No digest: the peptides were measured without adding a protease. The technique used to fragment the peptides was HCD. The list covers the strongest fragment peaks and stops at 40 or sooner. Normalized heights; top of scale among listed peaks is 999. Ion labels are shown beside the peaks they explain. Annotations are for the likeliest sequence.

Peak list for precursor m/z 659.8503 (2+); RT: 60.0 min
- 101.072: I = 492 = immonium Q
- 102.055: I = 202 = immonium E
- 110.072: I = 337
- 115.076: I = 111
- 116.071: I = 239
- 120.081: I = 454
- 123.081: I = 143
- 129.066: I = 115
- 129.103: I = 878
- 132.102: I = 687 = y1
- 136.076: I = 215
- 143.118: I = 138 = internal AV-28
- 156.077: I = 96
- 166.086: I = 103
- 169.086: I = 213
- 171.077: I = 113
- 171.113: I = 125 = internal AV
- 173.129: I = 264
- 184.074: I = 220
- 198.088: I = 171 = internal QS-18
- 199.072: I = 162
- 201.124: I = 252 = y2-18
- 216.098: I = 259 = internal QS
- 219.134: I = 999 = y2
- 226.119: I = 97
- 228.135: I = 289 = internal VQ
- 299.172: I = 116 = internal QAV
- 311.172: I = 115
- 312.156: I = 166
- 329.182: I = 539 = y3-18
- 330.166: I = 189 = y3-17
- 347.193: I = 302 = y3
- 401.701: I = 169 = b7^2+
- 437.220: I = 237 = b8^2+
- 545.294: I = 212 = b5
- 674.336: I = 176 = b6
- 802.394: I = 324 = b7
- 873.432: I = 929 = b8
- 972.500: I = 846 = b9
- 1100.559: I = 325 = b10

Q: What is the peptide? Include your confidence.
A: KSSEIEQAVQSL 99%

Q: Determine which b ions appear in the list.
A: b5, b6, b7, b8, b9 and b10.

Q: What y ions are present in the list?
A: y1, y2 and y3.

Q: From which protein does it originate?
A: Actin-related protein 2/3 complex subunit 5-like protein (Arpc5l, Q9D898), residues 89 to 100.

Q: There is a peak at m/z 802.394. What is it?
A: m/z: 802.394 | Ion: b7 | Description: the first 7 residues (KSSEIEQ), charge 1+